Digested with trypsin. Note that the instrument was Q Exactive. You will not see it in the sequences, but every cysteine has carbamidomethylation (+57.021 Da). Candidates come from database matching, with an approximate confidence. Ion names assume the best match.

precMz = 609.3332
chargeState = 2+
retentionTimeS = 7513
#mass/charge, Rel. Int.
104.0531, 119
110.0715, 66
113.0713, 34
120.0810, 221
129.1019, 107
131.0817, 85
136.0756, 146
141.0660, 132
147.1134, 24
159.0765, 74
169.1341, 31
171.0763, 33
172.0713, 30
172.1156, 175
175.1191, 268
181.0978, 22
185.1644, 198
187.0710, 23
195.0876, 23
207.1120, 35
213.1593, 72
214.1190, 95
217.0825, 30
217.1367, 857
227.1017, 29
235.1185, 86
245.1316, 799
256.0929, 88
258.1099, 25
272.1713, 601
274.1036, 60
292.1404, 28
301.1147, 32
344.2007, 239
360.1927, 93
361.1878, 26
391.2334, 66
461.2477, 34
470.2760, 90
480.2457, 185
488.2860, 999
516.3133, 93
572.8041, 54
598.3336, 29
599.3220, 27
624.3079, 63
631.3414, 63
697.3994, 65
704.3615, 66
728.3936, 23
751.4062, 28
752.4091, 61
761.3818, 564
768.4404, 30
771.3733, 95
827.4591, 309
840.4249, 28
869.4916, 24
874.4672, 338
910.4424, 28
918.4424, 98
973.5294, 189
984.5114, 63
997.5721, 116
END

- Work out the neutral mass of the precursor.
  In daltons, 1216.652, from (m/z − 1.00728) × 2.

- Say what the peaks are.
  y4 (488.2860), a2 (217.1367), b2 (245.1316), y7 (761.3818), y8 (874.4672), b3 (344.2007), imm(F) (120.0810), internal LV-CO (185.1644), y9 (973.5294), imm(M) (104.0531), y1-H2O (129.1019), y4-H2O (470.2760), internal GSE-H2O (256.0929), internal LV (213.1593), y3 (391.2334), y6 (704.3615), internal GSE (274.1036), internal SE (217.0825), internal EP (227.1017), y5-H2O (599.3220), y1 (147.1134)

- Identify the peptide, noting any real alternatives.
  MLVIGSEPPFK - 0.99

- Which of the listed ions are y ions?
  y1, y3, y4, y6, y7, y8 and y9.

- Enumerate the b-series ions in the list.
  b2 and b3.

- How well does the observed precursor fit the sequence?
  m/z calculated: 609.3336. Resulting error: -0.6 ppm.

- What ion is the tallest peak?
  For m/z 488.2860, the assignment is y4: the last 4 residues (PPFK), charge 1+.